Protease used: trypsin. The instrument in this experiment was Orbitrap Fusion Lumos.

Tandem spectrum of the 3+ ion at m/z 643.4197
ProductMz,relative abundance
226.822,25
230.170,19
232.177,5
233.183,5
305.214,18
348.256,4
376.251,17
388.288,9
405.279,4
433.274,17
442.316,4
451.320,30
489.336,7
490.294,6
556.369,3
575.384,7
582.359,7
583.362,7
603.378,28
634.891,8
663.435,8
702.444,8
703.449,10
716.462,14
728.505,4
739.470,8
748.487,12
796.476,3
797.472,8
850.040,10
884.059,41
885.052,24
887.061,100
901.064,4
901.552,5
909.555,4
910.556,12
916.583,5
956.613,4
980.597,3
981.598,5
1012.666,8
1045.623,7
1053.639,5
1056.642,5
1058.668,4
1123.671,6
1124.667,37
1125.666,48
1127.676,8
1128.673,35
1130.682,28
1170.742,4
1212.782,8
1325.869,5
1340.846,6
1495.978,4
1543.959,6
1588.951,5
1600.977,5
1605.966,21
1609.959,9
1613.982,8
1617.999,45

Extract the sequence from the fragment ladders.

Precursor m/z 643.4197, charge 3+, neutral mass 1927.237 Da.

The y series goes from the C-terminus, and its starting value is water plus a proton (19.018):
y1 451.320: +432.302 = K(+304.21)
y3 1012.666: +561.346 = a gap that fits E + K(+304.21) (order open)
y5 1212.782: +200.116 = a gap that fits L/I + S, or T + V (order open)
y6 1325.869: +113.087 = L/I
y8 1495.978: +170.109 = a gap that fits A + V, or G + L/I (order open)
From the last y ion up to MH+: 432.27 = Q with the terminal +304.21

b series, read from the N-terminus, starting from a proton (1.007):
b1 433.274: +432.267 = Q with the terminal +304.21
b2 490.294: +57.020 = G
b3 603.378: +113.084 = L/I
b4 716.462: +113.084 = L/I
b6 916.583: +200.121 = a gap that fits L/I + S, or T + V (order open)
b7 1045.623: +129.040 = E
Gap between the last b ion and the whole peptide (MH+, less water): 864.61 = possibly K(+304.21) + K(+304.21)

Across the two ladders, b 1045.623 to the complement of y 451.320: 432.31 = K(+304.21)

Result: [TMTpro]-QGLL[200.121 Da]EK[TMTpro]K[TMTpro], incomplete where a mass is shown. Mass does not tell L from I, so L stands for either.

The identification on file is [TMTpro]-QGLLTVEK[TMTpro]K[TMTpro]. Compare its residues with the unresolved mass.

Gap 200.121 -> TV (200.116)
The whole peptide comes to 1927.229 Da, against 1927.237 measured.

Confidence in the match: almost certain, 99%
Labelled peaks: y1 451.320, y2 2+ 442.316, y3 1012.666, y4 2+ 556.369, y5 1212.782, y6 1325.869, y6 2+ 663.435, y8 1495.978, y8 2+ 748.487, b1 433.274, b2 490.294, b3 603.378, b4 716.462, b6 916.583, b7 1045.623, b8 2+ 739.470, a1 405.279, a3 575.384, intact tag 305.214